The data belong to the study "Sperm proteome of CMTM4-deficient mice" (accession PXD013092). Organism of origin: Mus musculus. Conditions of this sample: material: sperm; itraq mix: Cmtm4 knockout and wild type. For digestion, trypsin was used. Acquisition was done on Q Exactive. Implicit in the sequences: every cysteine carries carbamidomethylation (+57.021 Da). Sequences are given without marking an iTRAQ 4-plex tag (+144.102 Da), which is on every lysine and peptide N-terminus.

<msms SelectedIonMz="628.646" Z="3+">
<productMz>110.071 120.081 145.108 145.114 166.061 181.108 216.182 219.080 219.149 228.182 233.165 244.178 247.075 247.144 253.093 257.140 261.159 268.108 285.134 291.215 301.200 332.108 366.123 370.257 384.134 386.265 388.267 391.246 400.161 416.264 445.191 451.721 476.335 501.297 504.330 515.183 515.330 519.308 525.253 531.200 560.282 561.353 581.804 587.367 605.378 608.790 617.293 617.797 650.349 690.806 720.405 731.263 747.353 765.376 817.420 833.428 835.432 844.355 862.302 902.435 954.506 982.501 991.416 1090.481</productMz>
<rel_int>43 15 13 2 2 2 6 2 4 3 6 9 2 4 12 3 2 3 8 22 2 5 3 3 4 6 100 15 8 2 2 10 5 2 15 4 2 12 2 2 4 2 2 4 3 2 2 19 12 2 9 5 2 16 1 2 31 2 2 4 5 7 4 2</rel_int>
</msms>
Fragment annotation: 291.22 y1; 388.27 y2; 519.31 y3; 650.35 y4; 765.38 y5; 902.44 y6; 451.72 y6^2; 525.25 y7^2; 690.81 y10^2; 747.35 y11^2; 244.18 b1; 391.25 b2; 504.33 b3; 605.38 b4; 720.41 b5; 835.43 b6; 982.50 b7; 560.28 b8^2; 617.80 b9^2; 370.26 y2-H2O; 501.30 y3-H2O; 587.37 b4-H2O; 817.42 b6-H2O; 608.79 b9-H2O^2; 216.18 a1; 476.34 a3; 954.51 a7; 219.08 internal-DM-CO; 233.17 internal-FI-CO; 247.08 internal-DM; 253.09 internal-HD; 257.14 internal-FH-CO; 261.16 internal-FI; 285.13 internal-FH; 332.11 internal-TDD; 384.13 internal-HDM; 400.16 internal-DFH; 445.19 internal-ITDD; 531.20 internal-FHDM; 110.07 imm. H; 120.08 imm. F; 145.11 whole tag
Interpretation: VFITDDFHDMMPK
Assignment confidence: firm
PTMs: only the fixed ones | Formula: C80[13C]6H130N18[15N]2O23S2 | Theoretical neutral mass: 1882.9201 Da | Observed mass: 1882.916 Da | Order not shown by the fragments: none